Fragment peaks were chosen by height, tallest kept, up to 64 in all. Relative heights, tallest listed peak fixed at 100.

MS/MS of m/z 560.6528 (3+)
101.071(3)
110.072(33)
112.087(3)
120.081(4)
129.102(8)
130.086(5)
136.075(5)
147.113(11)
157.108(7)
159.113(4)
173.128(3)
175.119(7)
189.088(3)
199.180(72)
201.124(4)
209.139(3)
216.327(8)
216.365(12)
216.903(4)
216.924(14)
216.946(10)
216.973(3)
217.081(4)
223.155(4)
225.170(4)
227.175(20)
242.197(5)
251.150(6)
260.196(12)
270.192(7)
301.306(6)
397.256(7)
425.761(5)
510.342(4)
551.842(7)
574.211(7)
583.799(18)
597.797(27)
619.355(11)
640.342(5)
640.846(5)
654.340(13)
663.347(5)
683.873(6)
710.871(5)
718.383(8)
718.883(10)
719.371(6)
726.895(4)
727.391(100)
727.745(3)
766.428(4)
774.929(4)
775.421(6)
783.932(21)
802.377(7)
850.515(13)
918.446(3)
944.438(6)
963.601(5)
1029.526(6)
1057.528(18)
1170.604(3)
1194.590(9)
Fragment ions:
* 147.113 = y(1)
* 260.196 = y(2)
* 397.256 = y(3)
* 510.342 = y(4)
* 619.355 = y(10)(2+)
* 683.873 = y(11)(2+)
* 727.391 = y(12)(2+)
* 783.932 = y(13)(2+)
* 227.175 = b(2)
* 1170.604 = b(10)
* 710.871 = b(12)(2+)
* 129.102 = y(1)-H2O
* 130.086 = y(1)-NH3
* 718.383 = y(12)-H2O(2+)
* 718.883 = y(12)-NH3(2+)
* 774.929 = y(13)-H2O(2+)
* 775.421 = y(13)-NH3(2+)
* 199.180 = a(2)
* 173.128 = int(LS-CO)
* 189.088 = int(SE-CO)
* 201.124 = int(LS)
* 217.081 = int(SE)
* 223.155 = int(LH-CO)
* 242.197 = int(RL-CO)
* 251.150 = int(LH)
* 270.192 = int(RL)
* 101.071 = imm. Q
* 110.072 = imm. H
* 112.087 = imm. R-NH3
Best candidate: LLSESNERLQLHLK
Certainty: high, 99%
Modified residues: none | Chemical formula: C73H126N22O23 | Theoretical neutral mass: 1678.9366 Da | Explained intensity: 59% | Backbone bonds with an ion: 8 of 13 | Neutral mass: 1678.937 Da | Stretches of unproven order: S5-Q10

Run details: Origin (species): Mus musculus. Recorded for this sample: strain: C57BL/10J; extract: SDS lysate, MED FASP LysC and trypsin digest. Digested with trypsin. Fragment spectra were generated by HCD and measured on Q Exactive HF.